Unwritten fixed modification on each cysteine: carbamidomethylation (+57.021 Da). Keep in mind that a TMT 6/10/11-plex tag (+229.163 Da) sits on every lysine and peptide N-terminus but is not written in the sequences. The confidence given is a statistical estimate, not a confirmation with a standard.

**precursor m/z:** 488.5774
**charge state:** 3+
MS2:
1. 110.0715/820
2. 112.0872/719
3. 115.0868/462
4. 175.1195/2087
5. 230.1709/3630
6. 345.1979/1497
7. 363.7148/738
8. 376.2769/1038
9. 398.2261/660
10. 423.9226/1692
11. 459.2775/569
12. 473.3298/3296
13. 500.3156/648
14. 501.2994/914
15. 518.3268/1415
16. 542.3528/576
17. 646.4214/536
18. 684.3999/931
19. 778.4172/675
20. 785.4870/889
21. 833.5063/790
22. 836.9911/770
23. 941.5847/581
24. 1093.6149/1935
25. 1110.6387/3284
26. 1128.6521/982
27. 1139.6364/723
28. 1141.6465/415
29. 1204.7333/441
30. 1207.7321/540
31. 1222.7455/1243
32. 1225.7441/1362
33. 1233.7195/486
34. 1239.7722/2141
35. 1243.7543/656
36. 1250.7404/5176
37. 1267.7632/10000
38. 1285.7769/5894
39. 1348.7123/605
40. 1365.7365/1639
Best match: DRS(+79.97)RS(+79.97)PK
How sure: strong
Modifications: phosphorylation on S3 and phosphorylation on S5
Formula: C49[13C]8H102N16[15N]2O22P2
Monoisotopic mass: 1462.7100 Da
Intensity explained: 21%
Bonds covered: 4 of 6
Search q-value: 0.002
Residues whose order the peaks leave open: S3-S5
Assignments:
112.0872  imm. R-NH3
230.1709  intact tag
345.1979  b1
363.7148  b4-H3PO4^2
376.2769  y1
473.3298  y2
501.2994  b2
542.3528  y3-H3PO4
778.4172  y4-H2O

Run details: The biological material was derived from Homo sapiens. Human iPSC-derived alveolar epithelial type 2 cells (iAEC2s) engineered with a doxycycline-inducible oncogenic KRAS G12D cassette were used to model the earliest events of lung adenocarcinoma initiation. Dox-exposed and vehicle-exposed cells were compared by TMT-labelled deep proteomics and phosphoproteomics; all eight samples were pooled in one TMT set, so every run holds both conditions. Digestion: trypsin. Instrument: Q Exactive HF-X. Charge deconvolution was applied to those fragments whose charge was readable.